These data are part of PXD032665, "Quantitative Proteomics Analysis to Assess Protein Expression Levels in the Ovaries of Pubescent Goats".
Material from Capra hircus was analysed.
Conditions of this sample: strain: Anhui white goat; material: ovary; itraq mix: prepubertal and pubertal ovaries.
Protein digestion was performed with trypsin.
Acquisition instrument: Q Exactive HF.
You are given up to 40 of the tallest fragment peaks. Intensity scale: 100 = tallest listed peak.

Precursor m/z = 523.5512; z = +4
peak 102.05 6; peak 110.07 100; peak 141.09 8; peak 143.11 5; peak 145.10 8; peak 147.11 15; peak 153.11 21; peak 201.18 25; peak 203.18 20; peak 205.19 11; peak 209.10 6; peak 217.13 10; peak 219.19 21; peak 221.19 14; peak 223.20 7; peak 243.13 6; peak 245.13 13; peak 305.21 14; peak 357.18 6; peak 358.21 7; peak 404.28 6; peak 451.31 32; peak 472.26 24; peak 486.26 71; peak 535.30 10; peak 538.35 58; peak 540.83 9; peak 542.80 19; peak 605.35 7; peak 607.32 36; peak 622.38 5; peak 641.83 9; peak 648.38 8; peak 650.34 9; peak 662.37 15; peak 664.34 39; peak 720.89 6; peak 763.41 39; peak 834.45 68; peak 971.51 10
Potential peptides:
- (+304.21)-TELDAHLENLLSK(+304.21) - 0.99
Molecular formula: C78[13C]14H155N23[15N]2O29; Error: -3.6 ppm; Bond coverage: 11 of 12; Protein match: Endophilin-B1 (SH3GLB1, A0A452G8R8); Protein positions: 36-48; Residues whose order the peaks leave open: T1-E2
Fragment assignments: imm. H (110.07), b6^2 (486.26), b5 (834.45), y2 (538.35), b9^2 (664.34), b4 (763.41), b8^2 (607.32), y1 (451.31), b7^2 (542.80), b2 (535.30), b6 (971.51), b3 (648.38), imm. E (102.05), b10^2 (720.89), internal AH (209.10), internal EL (243.13), internal LEN (357.18)